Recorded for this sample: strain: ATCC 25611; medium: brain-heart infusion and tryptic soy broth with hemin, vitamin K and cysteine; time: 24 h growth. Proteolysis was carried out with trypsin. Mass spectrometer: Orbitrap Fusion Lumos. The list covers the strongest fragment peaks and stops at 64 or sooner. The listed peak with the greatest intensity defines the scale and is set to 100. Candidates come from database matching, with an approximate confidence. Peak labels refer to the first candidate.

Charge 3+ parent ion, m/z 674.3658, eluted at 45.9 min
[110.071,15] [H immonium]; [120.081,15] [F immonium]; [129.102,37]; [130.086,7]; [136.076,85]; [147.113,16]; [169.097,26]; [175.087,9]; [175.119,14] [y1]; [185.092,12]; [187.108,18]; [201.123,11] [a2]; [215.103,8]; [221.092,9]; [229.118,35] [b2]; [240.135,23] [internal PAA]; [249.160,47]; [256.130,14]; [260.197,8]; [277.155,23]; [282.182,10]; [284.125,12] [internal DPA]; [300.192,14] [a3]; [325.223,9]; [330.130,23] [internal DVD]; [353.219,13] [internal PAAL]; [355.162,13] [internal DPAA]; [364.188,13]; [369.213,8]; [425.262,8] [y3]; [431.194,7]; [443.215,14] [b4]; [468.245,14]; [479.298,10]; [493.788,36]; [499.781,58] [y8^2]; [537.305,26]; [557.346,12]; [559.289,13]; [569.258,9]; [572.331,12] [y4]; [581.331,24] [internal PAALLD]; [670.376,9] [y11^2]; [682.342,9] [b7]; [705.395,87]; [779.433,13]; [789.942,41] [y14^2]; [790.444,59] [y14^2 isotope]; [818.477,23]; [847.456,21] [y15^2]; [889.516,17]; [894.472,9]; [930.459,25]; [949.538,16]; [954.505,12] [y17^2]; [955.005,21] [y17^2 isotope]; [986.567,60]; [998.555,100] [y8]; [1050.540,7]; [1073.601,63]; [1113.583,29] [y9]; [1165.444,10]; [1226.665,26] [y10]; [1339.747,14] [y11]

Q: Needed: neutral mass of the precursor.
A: Taking the proton mass 1.00728 off the m/z and then multiplying by 3 gives 2020.076 Da.

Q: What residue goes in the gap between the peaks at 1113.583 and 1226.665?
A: Between the peaks lies a gap of 113.082, matching leucine or isoleucine (L/I), for which the residue mass is 113.084.

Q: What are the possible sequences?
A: IDVDPAALLDPSNKFHLR 99%

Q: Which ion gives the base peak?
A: Peak at m/z 998.555, assigned y8: the last 8 residues (PSNKFHLR), charge 1+.

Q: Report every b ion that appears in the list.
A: b2, b4 and b7.

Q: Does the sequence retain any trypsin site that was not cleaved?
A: The enzyme failed to cut after K14, giving a count of 1.